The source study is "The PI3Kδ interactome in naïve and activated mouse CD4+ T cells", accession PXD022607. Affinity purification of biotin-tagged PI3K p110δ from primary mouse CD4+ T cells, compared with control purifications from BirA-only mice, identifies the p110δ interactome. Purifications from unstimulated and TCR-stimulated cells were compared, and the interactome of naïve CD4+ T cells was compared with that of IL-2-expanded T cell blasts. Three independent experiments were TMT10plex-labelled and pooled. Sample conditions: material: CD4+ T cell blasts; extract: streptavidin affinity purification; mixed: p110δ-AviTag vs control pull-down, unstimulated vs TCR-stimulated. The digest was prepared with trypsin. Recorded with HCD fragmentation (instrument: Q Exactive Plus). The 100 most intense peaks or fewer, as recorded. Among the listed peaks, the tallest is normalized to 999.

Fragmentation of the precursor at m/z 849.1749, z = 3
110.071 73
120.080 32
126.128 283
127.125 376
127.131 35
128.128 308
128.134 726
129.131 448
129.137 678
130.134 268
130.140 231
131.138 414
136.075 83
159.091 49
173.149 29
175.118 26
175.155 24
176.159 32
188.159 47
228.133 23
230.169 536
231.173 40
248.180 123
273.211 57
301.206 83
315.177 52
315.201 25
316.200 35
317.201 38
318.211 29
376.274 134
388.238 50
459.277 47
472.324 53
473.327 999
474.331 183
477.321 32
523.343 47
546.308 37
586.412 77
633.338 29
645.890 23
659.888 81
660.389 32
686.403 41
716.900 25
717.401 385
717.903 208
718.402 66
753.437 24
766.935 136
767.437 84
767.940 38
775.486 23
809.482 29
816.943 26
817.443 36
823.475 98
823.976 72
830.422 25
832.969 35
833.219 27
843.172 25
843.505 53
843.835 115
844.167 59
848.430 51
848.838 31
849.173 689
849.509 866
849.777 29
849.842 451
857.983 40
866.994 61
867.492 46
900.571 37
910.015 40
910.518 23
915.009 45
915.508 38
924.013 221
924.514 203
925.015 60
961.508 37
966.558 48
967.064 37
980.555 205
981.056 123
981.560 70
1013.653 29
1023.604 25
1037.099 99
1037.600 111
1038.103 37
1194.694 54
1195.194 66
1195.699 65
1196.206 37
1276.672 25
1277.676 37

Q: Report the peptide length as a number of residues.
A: Its length is 18 residues.

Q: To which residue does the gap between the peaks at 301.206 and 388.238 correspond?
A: The match is serine (S): gap 87.032, residue mass 87.032.

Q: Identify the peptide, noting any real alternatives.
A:
1. (tmt)-ASASSTNLK(tmt)DVLSNLIPK(tmt) (0.99)

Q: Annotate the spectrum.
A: 126.128 tag reporter | 127.125 tag reporter | 127.131 tag reporter | 128.128 tag reporter | 128.134 tag reporter | 129.131 tag reporter | 129.137 tag reporter | 130.134 tag reporter | 130.140 tag reporter | 131.138 tag reporter | 228.133 int NL | 230.169 intact tag | 231.173 intact tag+i | 273.211 a1 | 301.206 b1 | 376.274 y1 | 388.238 b2 | 459.277 b3 | 473.327 y2 | 474.331 y2+i | 546.308 b4 | 586.412 y3 | 633.338 b5 | 659.888 b9^2 | 660.389 b9^2+i | 717.401 b10^2 | 717.903 b10^2+i | 718.402 b10^2+2i | 766.935 b11^2 | 767.437 b11^2+i | 767.940 b11^2+2i | 823.475 b12^2 | 823.976 b12^2+i | 830.422 b7-18 | 843.172 p-18^3 | 843.505 p-17^3 | 843.835 p-17^3+i | 844.167 p-17^3+2i | 849.173 p^3 | 849.509 p^3+i | 849.842 p^3+2i | 857.983 b13-18^2 | 866.994 b13^2 | 867.492 b13^2+i | 900.571 y6 | 915.009 b14-18^2 | 915.508 b14-18^2+i | 924.013 b14^2 | 924.514 b14^2+i | 925.015 b14^2+2i | 961.508 b8 | 980.555 b15^2 | 981.056 b15^2+i | 981.560 b15^2+2i | 1013.653 y7 | 1037.099 b16^2 | 1037.600 b16^2+i | 1038.103 b16^2+2i

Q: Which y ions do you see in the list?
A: y1, y2, y3, y6 and y7.

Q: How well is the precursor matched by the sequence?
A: The mass error is -2.6 ppm, as the calculated m/z is 849.1771.